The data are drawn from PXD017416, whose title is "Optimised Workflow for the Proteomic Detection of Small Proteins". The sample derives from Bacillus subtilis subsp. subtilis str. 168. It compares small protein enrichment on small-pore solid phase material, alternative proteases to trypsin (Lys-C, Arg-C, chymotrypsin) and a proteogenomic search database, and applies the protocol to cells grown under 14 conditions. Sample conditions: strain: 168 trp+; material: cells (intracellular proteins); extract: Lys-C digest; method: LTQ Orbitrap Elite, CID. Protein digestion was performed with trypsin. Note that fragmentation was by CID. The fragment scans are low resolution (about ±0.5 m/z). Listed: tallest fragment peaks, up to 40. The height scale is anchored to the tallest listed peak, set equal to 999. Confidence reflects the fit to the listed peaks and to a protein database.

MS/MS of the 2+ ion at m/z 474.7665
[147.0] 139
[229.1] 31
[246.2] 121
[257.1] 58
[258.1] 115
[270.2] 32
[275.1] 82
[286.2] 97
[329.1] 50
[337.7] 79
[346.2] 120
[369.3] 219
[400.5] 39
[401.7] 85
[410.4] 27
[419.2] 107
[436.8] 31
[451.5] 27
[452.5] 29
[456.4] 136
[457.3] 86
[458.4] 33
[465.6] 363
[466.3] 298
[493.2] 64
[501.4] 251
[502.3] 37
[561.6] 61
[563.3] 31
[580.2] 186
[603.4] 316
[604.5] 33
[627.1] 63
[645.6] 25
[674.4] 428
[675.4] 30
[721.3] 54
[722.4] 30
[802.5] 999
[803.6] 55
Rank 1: RLVSFAQQ
Conf.: firm, 99%
Runners-up: none
Formula: C42H69N13O12; Monoisotopic mass: 947.5189 Da; Error: -0.4 ppm; Cleavages seen: 6 of 7; Neutral mass: 947.518 Da; Order taken from the database: R1-L2
Peak identities:
[147.0] 139 = y1
[229.1] 31 = ?
[246.2] 121 = ?
[257.1] 58 = y2-H2O
[258.1] 115 = y2-NH3
[270.2] 32 = b2
[275.1] 82 = y2
[286.2] 97 = ?
[329.1] 50 = y3-NH3
[337.7] 79 = ?
[346.2] 120 = y3
[369.3] 219 = b3
[400.5] 39 = ?
[401.7] 85 = b7++
[410.4] 27 = ?
[419.2] 107 = ?
[436.8] 31 = ?
[451.5] 27 = ?
[452.5] 29 = ?
[456.4] 136 = b4
[457.3] 86 = ?
[458.4] 33 = ?
[465.6] 363 = precursor-H2O++
[466.3] 298 = ?
[493.2] 64 = y4
[501.4] 251 = ?
[502.3] 37 = ?
[561.6] 61 = ?
[563.3] 31 = y5-NH3
[580.2] 186 = y5
[603.4] 316 = b5
[604.5] 33 = b5 iso1
[627.1] 63 = ?
[645.6] 25 = ?
[674.4] 428 = b6
[675.4] 30 = b6 iso1
[721.3] 54 = ?
[722.4] 30 = ?
[802.5] 999 = b7
[803.6] 55 = b7 iso1